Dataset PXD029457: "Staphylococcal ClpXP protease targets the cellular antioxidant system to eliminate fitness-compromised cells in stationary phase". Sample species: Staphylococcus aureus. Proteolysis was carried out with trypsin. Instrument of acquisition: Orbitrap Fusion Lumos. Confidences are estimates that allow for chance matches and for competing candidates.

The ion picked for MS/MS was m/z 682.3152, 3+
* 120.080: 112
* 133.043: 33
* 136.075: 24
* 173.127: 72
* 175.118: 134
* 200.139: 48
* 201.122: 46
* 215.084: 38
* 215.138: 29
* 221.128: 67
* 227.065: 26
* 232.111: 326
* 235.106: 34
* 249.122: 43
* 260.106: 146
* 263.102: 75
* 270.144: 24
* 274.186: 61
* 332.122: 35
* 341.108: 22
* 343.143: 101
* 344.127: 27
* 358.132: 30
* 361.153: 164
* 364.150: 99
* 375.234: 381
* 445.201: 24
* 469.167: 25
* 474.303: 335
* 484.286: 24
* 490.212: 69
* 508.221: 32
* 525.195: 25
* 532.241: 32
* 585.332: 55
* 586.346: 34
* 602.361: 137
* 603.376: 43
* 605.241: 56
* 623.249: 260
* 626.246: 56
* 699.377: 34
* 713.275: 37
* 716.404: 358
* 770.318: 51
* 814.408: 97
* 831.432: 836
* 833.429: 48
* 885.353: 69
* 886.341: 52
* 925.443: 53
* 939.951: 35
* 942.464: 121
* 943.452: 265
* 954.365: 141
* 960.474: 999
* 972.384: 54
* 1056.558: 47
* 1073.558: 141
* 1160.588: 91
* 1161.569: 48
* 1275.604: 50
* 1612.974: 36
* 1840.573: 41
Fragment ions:
mz,ion
175.12,y1
274.19,y2
375.23,y3
474.30,y4
602.36,y5
716.40,y6
831.43,y7
960.47,y8
1073.56,y9
1160.59,y10
260.11,b2
361.15,b3
508.22,b4
623.25,b5
770.32,b6
972.38,b8
585.33,y5-NH3
699.38,y6-NH3
814.41,y7-NH3
942.46,y8-H2O
943.45,y8-NH3
343.14,b3-H2O
490.21,b4-H2O
605.24,b5-H2O
954.37,b8-H2O
133.04,a1
232.11,a2
173.13,int. VT-CO
201.12,int. VT
221.13,int. TF-CO
235.11,int. FD-CO
249.12,int. TF
263.10,int. FD
358.13,int. DNQ
364.15,int. TFD
525.20,int. FDFD
120.08,Imm-F
Sequences that fit: {"C[Carbamidomethyl]VTFDFDSLEDNQVTVR": "99%"}
PTMs: carbamidomethylation on C1; Precursor mass error: +1.5 ppm; Matched intensity: 86%; Backbone bonds with an ion: 15 of 16; Protein: Glycine--tRNA ligase (glyQS, P67034); Species: Staphylococcus aureus; Observed mass: 2043.924 Da; Order taken from the database: C1-V2